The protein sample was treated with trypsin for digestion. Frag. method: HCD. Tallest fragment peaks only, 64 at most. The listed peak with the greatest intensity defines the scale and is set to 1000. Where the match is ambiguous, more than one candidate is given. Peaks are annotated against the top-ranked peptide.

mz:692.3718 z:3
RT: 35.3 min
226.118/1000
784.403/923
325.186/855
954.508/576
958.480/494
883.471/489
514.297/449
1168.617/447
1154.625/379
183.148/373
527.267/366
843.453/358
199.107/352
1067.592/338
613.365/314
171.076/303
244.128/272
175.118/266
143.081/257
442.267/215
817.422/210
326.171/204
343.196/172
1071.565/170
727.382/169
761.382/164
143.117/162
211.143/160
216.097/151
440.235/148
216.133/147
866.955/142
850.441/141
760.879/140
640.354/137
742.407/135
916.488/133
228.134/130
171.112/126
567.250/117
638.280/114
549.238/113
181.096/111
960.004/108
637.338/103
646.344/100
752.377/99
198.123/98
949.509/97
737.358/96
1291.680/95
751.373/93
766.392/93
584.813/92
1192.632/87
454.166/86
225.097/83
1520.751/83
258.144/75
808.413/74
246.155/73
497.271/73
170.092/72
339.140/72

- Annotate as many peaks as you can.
  y1 +R = 175.12 | y2 +A = 246.16 | y4 +GH = 440.24 | y5 +S = 527.27 | y6 +I = 640.35 | y7 +S = 727.38 | y8 +G = 784.40 | y9 +V = 883.47 | y10 +A = 954.51 | y11 +L = 1067.59 | y12 +S = 1154.63 | y16 = 1520.75 | y16++ = 760.88 | y17++ +L = 817.42 | y18++ +V = 866.96 | y19++ +V = 916.49 | y20++ +S = 960.00 | b2 +[Carbamidomethyl]-VS = 244.13 | b3 +V = 343.20 | b4 +V = 442.27 | b12 = 1192.63 | y8-H2O = 766.39 | y17-H2O++ = 808.41 | b2-H2O = 226.12 | b3-H2O = 325.19 | a2 = 216.13 | internal LG-CO = 143.12 | internal LG = 171.11 | internal HS = 225.10 | internal LGG = 228.13 | internal GSI = 258.14 | y16++ isotope = 761.38

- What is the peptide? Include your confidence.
  [Carbamidomethyl]-VSVVLGGDHSLAVGSISGHAR (85%)